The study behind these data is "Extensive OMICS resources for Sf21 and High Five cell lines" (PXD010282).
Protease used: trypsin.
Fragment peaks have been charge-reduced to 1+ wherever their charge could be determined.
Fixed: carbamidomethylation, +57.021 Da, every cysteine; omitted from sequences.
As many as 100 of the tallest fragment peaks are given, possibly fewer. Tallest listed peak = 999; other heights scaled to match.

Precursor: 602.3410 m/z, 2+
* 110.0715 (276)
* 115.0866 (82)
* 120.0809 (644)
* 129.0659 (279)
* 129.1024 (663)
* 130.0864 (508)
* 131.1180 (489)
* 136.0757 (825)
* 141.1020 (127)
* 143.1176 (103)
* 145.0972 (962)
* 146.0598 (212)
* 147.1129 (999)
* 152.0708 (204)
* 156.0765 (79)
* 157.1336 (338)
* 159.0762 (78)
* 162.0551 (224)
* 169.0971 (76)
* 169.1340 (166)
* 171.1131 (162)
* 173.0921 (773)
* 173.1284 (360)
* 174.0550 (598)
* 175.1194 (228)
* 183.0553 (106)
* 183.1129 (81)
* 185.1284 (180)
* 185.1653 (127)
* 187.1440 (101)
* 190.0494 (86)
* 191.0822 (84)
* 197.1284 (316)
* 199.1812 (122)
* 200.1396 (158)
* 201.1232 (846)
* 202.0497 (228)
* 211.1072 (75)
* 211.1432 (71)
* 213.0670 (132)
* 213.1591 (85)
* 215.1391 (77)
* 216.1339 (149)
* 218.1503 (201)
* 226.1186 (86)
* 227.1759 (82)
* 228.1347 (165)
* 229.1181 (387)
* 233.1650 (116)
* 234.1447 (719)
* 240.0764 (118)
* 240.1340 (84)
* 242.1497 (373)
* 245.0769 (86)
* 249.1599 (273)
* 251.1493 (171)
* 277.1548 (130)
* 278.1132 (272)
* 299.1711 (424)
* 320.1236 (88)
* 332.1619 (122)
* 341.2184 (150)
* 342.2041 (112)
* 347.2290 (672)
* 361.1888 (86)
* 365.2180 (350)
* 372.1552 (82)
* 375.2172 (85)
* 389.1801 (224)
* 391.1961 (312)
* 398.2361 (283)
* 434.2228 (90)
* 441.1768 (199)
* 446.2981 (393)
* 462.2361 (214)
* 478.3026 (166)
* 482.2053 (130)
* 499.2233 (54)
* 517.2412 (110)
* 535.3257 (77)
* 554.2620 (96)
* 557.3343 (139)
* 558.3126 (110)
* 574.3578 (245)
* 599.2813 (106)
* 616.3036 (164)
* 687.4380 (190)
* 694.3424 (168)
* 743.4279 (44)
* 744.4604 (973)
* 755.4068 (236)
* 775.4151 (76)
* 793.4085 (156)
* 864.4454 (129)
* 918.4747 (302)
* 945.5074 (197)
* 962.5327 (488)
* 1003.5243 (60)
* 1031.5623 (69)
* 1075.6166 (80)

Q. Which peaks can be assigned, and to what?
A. [(147.11, "y1+"), (234.14, "y2+"), (347.23, "y3+"), (446.30, "y4+"), (574.36, "y5+"), (687.44, "y6+"), (744.46, "y7+"), (962.53, "y8+"), (1075.62, "y9+"), (129.07, "b2+"), (242.15, "b3+"), (517.24, "b5+"), (129.10, "y1-H2O+"), (130.09, "y1-NH3+"), (216.13, "y2-H2O+"), (557.33, "y5-NH3+"), (945.51, "y8-NH3+"), (299.17, "int. GLQ"), (341.22, "int. LQV"), (389.18, "int. LW(+31.99)G")]

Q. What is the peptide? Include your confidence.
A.
1. GALW(+31.99)GLQVLSK | 90%